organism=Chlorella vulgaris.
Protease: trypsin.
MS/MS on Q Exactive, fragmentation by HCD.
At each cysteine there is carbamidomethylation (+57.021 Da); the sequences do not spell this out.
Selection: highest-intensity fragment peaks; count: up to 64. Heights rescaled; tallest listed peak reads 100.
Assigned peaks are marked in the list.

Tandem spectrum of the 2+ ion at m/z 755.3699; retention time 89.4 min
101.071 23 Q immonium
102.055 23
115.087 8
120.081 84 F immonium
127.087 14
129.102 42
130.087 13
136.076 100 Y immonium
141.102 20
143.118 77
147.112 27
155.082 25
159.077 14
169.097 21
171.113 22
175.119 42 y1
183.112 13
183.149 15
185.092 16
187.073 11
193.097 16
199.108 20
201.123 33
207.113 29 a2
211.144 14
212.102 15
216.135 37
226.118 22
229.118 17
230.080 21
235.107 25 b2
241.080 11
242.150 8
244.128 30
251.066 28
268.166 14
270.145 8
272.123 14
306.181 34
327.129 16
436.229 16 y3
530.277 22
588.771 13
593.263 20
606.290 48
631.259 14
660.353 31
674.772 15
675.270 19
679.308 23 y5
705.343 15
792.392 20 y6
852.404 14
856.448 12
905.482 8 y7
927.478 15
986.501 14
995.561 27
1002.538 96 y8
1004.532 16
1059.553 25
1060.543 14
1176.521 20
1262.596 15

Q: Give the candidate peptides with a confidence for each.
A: YADGTPLIQDFNR
Chance of being right: 99%

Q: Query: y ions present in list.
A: y1, y3, y5, y6, y7 and y8.

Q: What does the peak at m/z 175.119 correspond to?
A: The signal at m/z 175.119 corresponds to y1, namely the last residue (R), charge 1+.

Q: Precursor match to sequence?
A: The m/z calculates to 755.3703, so the error is -0.5 ppm.

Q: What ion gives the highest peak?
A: The ion Y immonium accounts for m/z 136.076: the immonium ion of tyrosine.